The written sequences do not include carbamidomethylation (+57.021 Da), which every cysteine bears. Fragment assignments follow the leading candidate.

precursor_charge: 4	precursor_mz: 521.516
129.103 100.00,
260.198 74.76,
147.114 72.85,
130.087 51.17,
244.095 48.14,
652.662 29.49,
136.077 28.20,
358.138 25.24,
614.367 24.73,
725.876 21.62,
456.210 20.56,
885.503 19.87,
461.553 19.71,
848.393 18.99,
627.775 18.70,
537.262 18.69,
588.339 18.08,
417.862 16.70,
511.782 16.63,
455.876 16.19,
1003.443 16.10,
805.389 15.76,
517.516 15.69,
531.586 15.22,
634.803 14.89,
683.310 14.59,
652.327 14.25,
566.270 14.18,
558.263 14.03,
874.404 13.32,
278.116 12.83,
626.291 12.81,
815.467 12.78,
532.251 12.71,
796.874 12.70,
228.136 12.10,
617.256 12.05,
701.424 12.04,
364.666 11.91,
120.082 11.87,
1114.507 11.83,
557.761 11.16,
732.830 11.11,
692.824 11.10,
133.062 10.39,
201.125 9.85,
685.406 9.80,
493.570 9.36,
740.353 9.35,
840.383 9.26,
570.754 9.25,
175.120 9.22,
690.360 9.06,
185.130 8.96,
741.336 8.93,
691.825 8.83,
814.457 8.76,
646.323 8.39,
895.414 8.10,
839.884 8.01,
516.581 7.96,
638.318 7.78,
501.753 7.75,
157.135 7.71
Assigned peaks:
147.114 y1 +K
260.198 y2 +L
588.339 y5 +NVD
701.424 y6 +L
815.467 y7 +N
652.327 y17^3+
501.753 b9^2+
566.270 b10^2+ +E
634.803 b11^2+ +H
691.825 b12^2+ +N
461.553 b12^3+
805.389 b14^2+ +LN
537.262 b14^3+
646.323 b17^3+ +VDL
129.103 y1-H2O
130.087 y1-NH3
364.666 b6-NH3^2+
1114.507 b10-NH3
557.761 b10-NH3^2+
626.291 b11-NH3^2+
683.310 b12-NH3^2+
796.874 b14-NH3^2+
558.263 b10-NH3^2+ isotope
652.662 y17^3+ isotope
ID: KTDREDGSLEHNLNVDLK, probability 0.99
Modified residues: none; Elemental formula: C86H143N27O33; Monoisotopic mass: 2082.0342 Da; Bond coverage: 9 of 17; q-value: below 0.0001; Source protein: Uncharacterized protein LOC113496765 (LOC113496765, A0A7E5VU75); Location: 308-325; Protein's organism: Trichoplusia ni; Residues the ladder does not order: T2-L9, V15-D16

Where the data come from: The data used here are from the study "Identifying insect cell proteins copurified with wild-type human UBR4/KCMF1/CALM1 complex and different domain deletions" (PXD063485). The sample was prepared from Trichoplusia ni. Recorded for this sample: strain: High Five cells; material: purified recombinant human UBR4/KCMF1/CALM1 complex with copurified insect proteins; extract: HisTrap affinity and size-exclusion purification. Enzyme used for proteolysis: trypsin. Data were collected with HCD fragmentation on Orbitrap Exploris 480.